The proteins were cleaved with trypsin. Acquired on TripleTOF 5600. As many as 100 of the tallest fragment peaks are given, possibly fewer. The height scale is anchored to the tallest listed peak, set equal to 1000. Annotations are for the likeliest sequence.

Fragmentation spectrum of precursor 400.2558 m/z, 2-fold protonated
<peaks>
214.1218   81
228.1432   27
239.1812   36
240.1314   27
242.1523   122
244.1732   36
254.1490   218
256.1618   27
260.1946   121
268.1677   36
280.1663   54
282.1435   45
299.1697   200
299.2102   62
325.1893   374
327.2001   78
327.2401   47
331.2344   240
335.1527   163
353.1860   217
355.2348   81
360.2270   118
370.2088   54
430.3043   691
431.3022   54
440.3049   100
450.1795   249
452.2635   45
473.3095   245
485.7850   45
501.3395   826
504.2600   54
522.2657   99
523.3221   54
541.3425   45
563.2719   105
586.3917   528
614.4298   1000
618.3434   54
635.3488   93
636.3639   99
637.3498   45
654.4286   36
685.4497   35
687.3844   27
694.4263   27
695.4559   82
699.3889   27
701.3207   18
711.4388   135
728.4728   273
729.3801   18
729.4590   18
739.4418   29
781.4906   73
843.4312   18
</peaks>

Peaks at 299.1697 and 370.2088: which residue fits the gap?
The separation is 71.0391, consistent with alanine (A) at residue mass 71.0371.

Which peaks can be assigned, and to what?
y6 = 614.4298, y5 = 501.3395, y4 = 430.3043, y7 = 728.4728, y3 = 331.2344, b4-17 = 353.1860, b3 = 299.1697, y7-17 = 711.4388, internal-AVA = 242.1523, y2 = 260.1946, b7-17 = 636.3639, internal-LAVA = 355.2348, b4 = 370.2088, b3-17 = 282.1435

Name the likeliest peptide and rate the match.
1. ANLAVAIK (99%)

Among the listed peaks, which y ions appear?
y2, y3, y4, y5, y6 and y7.

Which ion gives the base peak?
The peak at m/z 614.4298 comes from y6, that is, the last 6 residues (LAVAIK), charge 1+.